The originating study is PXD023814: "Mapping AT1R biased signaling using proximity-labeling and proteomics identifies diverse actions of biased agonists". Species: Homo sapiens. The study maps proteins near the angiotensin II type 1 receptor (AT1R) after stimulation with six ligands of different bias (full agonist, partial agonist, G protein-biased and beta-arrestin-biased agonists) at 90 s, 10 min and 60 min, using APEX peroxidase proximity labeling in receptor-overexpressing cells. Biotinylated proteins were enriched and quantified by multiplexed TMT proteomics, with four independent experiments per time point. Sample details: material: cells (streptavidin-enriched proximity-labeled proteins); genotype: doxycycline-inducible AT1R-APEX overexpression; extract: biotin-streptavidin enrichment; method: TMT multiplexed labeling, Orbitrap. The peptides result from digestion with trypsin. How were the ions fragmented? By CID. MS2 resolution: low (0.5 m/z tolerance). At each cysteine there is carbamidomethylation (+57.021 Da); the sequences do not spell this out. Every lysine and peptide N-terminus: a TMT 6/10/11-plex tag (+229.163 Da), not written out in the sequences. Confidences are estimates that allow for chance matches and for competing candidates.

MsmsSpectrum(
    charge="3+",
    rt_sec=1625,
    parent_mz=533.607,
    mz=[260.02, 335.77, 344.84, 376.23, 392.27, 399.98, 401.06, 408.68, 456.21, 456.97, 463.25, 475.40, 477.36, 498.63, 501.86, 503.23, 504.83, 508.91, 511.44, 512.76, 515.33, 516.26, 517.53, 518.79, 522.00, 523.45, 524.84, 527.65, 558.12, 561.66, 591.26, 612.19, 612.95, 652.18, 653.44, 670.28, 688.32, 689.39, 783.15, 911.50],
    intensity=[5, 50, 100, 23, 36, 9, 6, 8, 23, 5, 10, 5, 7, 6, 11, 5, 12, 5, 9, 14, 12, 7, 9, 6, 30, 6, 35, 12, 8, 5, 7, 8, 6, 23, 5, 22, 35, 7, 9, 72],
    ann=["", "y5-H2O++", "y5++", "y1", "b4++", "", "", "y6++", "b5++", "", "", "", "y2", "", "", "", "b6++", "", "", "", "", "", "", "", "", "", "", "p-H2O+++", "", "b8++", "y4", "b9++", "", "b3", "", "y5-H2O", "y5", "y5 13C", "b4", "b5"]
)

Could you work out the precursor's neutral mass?
Neutral mass = 3 × (m/z − 1.00728) = 1597.799 Da.

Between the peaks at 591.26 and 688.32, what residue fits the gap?
The spacing of 97.06 matches proline (P), whose residue mass is 97.05.

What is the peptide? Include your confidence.
DCFMQPGGTK, 99%

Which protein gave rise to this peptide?
Zinc finger CCHC domain-containing protein 17 (ZCCHC17, Q9NP64), residues 145 to 154.

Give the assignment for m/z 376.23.
m/z 376.23 = y1; the last residue (K), charge 1+.